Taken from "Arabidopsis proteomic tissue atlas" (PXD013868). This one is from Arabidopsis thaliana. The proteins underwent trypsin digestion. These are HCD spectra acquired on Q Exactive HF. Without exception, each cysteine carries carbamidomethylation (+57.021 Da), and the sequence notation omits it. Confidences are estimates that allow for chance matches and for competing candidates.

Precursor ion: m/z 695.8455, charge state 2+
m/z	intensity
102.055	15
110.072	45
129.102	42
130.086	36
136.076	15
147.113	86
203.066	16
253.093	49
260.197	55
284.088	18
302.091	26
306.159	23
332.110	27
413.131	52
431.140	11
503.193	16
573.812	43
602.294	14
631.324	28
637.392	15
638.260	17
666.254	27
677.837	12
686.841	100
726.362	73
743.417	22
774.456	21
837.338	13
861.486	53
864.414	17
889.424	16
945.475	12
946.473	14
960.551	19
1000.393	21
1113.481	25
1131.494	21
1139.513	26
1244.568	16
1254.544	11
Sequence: EN[Deamidated]GEVSHTYIIK, confident, 99%
Modified residues: deamidation on N2 | Molecular formula: C61H95N15O22 | Mass error: -0.8 ppm | Explained intensity: 64% | Bonds covered: 8 of 11 | Neutral mass: 1389.676 Da
Assigned peaks:
| m/z | ion |
|---|---|
| 102.055 | a1+ |
| 110.072 | immonium H |
| 129.102 | y1-H2O+ |
| 130.086 | y1-NH3+ |
| 136.076 | immonium Y |
| 147.113 | y1+ |
| 260.197 | y2+ |
| 284.088 | b3-H2O+ |
| 413.131 | b4-H2O+ |
| 431.140 | b4+ |
| 573.812 | y10++ |
| 631.324 | y11++ |
| 637.392 | y5+ |
| 686.841 | precursor-H2O++ |
| 774.456 | y6+ |
| 837.338 | b8-H2O+ |
| 861.486 | y7+ |
| 960.551 | y8+ |
| 1000.393 | b9-H2O+ |
| 1113.481 | b10-H2O+ |
| 1131.494 | b10+ |
| 1244.568 | b11+ |